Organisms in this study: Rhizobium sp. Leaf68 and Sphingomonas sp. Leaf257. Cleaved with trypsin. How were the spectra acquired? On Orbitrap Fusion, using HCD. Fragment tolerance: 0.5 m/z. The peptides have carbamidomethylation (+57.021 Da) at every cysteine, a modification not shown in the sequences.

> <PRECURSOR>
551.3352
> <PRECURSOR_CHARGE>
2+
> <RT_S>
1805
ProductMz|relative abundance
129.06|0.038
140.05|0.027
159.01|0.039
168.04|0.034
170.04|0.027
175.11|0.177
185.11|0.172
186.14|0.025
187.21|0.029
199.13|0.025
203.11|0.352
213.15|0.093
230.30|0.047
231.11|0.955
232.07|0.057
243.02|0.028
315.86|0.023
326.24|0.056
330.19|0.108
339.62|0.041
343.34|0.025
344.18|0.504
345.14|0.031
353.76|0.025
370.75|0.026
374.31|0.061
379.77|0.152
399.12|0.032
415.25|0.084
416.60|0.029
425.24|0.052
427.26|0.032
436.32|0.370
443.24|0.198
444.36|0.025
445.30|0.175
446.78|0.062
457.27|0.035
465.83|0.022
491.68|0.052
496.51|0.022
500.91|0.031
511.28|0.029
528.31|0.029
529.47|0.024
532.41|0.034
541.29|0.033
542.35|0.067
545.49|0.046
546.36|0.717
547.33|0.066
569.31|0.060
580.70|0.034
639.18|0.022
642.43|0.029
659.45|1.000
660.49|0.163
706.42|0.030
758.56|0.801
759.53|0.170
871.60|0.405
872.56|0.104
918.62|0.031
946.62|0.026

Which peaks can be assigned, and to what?
ion	m/z
y1	175.11
a2	203.11
b2-H2O	213.15
b2	231.11
b3-H2O	326.24
y6++	330.19
b3	344.18
y3	374.31
y7++	379.77
a4	415.25
b4-H2O	425.24
y8++	436.32
b4	443.24
b4 13C	444.36
y4	445.30
precursor-H2O++	542.35
y5	546.36
y5 13C	547.33
y6-NH3	642.43
y6	659.45
y6 13C	660.49
y7	758.56
y7 13C	759.53
y8	871.60
y8 13C	872.56

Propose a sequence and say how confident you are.
  TEIVITAAKR | 99%

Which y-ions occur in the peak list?
y1, y3, y4, y5, y6, y7 and y8.

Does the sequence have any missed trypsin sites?
The chain stayed uncut after K9, which makes 1.